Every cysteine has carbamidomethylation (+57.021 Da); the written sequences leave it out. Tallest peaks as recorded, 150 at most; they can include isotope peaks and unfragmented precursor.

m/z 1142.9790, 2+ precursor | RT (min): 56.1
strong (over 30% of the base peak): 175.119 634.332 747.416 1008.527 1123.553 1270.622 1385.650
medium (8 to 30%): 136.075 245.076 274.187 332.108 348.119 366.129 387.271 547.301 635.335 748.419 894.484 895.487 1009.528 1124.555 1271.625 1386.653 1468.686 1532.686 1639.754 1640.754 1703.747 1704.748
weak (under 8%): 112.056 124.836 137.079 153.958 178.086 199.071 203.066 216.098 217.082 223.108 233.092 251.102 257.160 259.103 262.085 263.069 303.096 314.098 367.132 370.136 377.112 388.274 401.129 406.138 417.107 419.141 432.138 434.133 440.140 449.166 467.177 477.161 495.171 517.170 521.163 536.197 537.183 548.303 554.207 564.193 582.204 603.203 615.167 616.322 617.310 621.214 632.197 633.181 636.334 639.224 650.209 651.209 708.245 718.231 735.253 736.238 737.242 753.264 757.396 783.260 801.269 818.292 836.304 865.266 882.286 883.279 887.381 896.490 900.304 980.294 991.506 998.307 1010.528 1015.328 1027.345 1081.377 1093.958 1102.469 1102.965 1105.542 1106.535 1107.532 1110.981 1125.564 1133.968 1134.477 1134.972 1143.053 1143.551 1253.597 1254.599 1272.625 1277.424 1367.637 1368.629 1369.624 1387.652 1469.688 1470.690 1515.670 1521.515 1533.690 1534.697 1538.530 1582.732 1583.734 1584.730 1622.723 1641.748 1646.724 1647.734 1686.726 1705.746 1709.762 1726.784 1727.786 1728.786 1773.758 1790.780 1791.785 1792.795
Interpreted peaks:
136.075  imm. Y
137.079  imm. Y 13C
175.119  y(1)+
199.071  internal ES-H2O
203.066  internal SD
217.082  internal ES
223.108  a(2)+
233.092  b(2)-H2O+
245.076  internal DE
251.102  b(2)+
257.160  y(2)-NH3+
259.103  internal SGN
262.085  internal NM(ox)
263.069  internal M(ox)D
274.187  y(2)+
314.098  internal SDE-H2O
332.108  internal SDE
348.119  b(3)-H2O+
366.129  b(3)+
367.132  b(3)+ 13C
377.112  internal NM(ox)D
387.271  y(3)+
388.274  y(3)+ 13C
406.138  internal SGNM(ox)
419.141  internal SDES
434.133  internal GNM(ox)D
467.177  a(4)+
477.161  b(4)-H2O+
495.171  b(4)+
547.301  y(4)+
548.303  y(4)+ 13C
554.207  a(5)+
564.193  b(5)-H2O+
582.204  b(5)+
616.322  y(5)-H2O+
617.310  y(5)-NH3+
621.214  b(6)-H2O+
634.332  y(5)+
635.335  y(5)+ 13C
636.334  y(5)+ 13C2
639.224  b(6)+
735.253  b(7)-H2O+
736.238  b(7)-NH3+
737.242  b(7)-NH3+ 13C
747.416  y(6)+
748.419  y(6)+ 13C
753.264  b(7)+
836.304  b(8)-CH4SO+
882.286  b(8)-H2O+
883.279  b(8)-NH3+
887.381  y(15)-NH3++
894.484  y(7)+
895.487  y(7)+ 13C
896.490  y(7)+ 13C2
900.304  b(8)+
991.506  y(8)-NH3+
998.307  b(9)-NH3+
1008.527  y(8)+
1009.528  y(8)+ 13C
1010.528  y(8)+ 13C2
1015.328  b(9)+
1105.542  y(9)-H2O+
1106.535  y(9)-NH3+
1107.532  y(9)-NH3+ 13C
1110.981  p-CH4SO++
1123.553  y(9)+
1124.555  y(9)+ 13C
1125.564  y(9)+ 13C2
1133.968  p-H2O++
1134.477  p-H2O++ 13C
1134.972  p-H2O++ 13C2
1253.597  y(10)-NH3+
1254.599  y(10)-NH3+ 13C
1270.622  y(10)+
1271.625  y(10)+ 13C
1272.625  y(10)+ 13C2
1277.424  b(11)+
1367.637  y(11)-H2O+
1368.629  y(11)-NH3+
1369.624  y(11)-NH3+ 13C
1385.650  y(11)+
1386.653  y(11)+ 13C
1387.652  y(11)+ 13C2
1468.686  y(12)-CH4SO+
1469.688  y(12)-CH4SO+ 13C
1470.690  y(12)-CH4SO+ 13C2
1515.670  y(12)-NH3+
1521.515  b(13)-NH3+
1532.686  y(12)+
1533.690  y(12)+ 13C
1534.697  y(12)+ 13C2
1538.530  b(13)+
1582.732  y(13)-CH4SO+
1583.734  y(13)-CH4SO+ 13C
1584.730  y(13)-CH4SO+ 13C2
1639.754  y(14)-CH4SO+
1640.754  y(14)-CH4SO+ 13C
1641.748  y(14)-CH4SO+ 13C2
1646.724  y(13)+
1647.734  y(13)+ 13C
1686.726  y(14)-NH3+
1703.747  y(14)+
1704.748  y(14)+ 13C
1705.746  y(14)+ 13C2
1726.784  y(15)-CH4SO+
1727.786  y(15)-CH4SO+ 13C
1728.786  y(15)-CH4SO+ 13C2
1773.758  y(15)-NH3+
1790.780  y(15)+
1791.785  y(15)+ 13C
1792.795  y(15)+ 13C2
Call: YSDESGNM(ox)DFDNFISCLVR (99%)
Modifications: oxidation on M8 | Share of listed intensity explained: 92% | Protein match: Calpain small subunit 1 (CAPNS1, P04632) | Species: Homo sapiens | Order taken from the database: Y1-S2

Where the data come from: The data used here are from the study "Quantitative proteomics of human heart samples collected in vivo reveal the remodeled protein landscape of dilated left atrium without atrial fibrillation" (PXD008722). The sample was prepared from Homo sapiens. Conditions of this sample: material: right atrium biopsy; clinical group: mitral valve regurgitation; fraction: 9. The protein sample was treated with trypsin for digestion. Setup: Q Exactive, HCD.